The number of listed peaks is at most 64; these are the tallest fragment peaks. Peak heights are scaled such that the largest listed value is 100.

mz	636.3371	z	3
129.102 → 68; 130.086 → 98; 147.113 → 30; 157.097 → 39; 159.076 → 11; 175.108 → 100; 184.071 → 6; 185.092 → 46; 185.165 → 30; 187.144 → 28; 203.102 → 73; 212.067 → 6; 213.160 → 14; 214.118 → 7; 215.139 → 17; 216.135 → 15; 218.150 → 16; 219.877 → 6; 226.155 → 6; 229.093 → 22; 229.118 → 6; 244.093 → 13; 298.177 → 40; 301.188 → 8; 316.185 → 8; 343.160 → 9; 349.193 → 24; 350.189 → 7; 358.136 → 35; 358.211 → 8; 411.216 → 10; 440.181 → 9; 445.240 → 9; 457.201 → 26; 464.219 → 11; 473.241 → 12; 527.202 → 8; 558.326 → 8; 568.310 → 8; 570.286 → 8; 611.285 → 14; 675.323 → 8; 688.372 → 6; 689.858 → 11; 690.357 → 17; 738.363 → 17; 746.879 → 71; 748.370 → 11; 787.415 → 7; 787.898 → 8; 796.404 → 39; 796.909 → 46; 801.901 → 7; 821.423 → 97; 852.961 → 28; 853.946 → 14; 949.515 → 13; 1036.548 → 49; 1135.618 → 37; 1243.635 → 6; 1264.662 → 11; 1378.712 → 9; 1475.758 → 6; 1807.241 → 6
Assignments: {"147.113": "y1 +K", "218.150": "y2 +A", "349.193": "y3 +M", "464.219": "y4 +D", "611.285": "y5 +F", "821.423": "y7 +PL", "411.216": "y7 2+", "949.515": "y8 +K", "1036.548": "y9 +S", "1135.618": "y10 +V", "568.310": "y10 2+", "1264.662": "y11 +E", "1378.712": "y12 +N", "689.858": "y12 2+", "746.879": "y13 2+ +N", "796.404": "y14 2+ +V", "852.961": "y15 2+ +L", "203.102": "b2 +TT", "316.185": "b3 +L", "129.102": "y1-H2O", "130.086": "y1-NH3", "738.363": "y13-NH3 2+", "787.415": "y14-H2O 2+", "787.898": "y14-NH3 2+", "185.092": "b2-H2O", "298.177": "b3-H2O", "175.108": "a2", "185.165": "internal-LV-CO", "187.144": "internal-TL-CO", "213.160": "internal-LV", "214.118": "internal-VN", "215.139": "internal-TL", "216.135": "internal-SK", "226.155": "internal-KP", "229.093": "internal-NN", "229.118": "internal-EV", "244.093": "internal-NE", "343.160": "internal-NEV", "358.136": "internal-NNE", "358.211": "internal-PLF", "457.201": "internal-VNNE", "473.241": "internal-PLFD", "690.357": "y12 2+ isotope", "796.909": "y14 2+ isotope"}
Peptide: TTLVNNEVSKPLFDMAK
Confidence in the match: near certain, 99%
Competing matches: none found
Modifications: none
Calculated mass: 1905.9870 Da
Share of listed intensity explained: 87%
Cleavages seen: 14 of 16
Source protein: Protein YdgA (ydgA, P77804)
Position in protein: 120-136
Species: Escherichia coli
Precursor neutral mass: 1905.989 Da

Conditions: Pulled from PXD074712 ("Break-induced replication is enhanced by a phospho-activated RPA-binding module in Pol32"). The study covers Escherichia coli and Saccharomyces cerevisiae. The study asks whether the Pol32 subunit of DNA polymerase delta contains a phosphorylation-regulated RPA-binding module that promotes break-induced replication. Recombinant Trx-Pol32 RBM fusion protein, expressed in E. coli, was phosphorylated in vitro by different TAP-tagged yeast kinases. Phosphorylation sites were then mapped by mass spectrometry. Experimental condition: material: recombinant Trx-Pol32 RBM (aa 248-264) fusion protein expressed in E. coli; treatment: in vitro kinase reaction with TAP-tagged Cdc5. Digestion protease: trypsin. Setup: Orbitrap Exploris 480, HCD.